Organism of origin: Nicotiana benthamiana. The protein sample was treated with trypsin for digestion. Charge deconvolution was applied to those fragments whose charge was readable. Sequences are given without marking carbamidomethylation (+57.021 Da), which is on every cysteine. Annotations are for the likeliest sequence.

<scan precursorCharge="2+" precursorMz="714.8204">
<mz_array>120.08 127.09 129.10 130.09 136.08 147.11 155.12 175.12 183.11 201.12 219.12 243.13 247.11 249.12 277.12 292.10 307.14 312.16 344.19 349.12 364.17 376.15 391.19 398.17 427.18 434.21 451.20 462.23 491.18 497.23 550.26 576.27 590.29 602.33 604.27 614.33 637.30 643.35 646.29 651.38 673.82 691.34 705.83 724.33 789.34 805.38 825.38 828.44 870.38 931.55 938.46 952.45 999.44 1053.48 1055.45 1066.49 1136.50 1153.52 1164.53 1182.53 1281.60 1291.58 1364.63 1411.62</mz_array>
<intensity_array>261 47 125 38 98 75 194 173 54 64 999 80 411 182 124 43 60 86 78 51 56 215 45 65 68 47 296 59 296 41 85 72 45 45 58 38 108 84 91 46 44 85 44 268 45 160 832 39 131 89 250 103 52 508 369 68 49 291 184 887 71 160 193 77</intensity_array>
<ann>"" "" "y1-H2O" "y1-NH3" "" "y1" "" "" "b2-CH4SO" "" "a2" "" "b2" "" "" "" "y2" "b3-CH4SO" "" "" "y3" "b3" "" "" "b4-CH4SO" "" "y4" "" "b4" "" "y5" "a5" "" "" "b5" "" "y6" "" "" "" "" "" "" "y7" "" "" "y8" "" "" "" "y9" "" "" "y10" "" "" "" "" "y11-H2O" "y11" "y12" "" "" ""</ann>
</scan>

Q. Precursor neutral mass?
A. Subtract 1.00728 from the m/z and multiply the result by 2: 1427.626 Da.

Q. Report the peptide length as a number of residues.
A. It contains 13 residues.

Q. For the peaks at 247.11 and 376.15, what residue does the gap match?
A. The observed gap, 129.04, agrees with the residue mass of glutamate (E), 129.04.

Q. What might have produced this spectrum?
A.
1. M[+15.9949]VEDITSSVSGCK [almost certain, 99%]

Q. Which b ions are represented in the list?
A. b2, b3, b4 and b5.

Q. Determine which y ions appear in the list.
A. y1, y2, y3, y4, y5, y6, y7, y8, y9, y10, y11 and y12.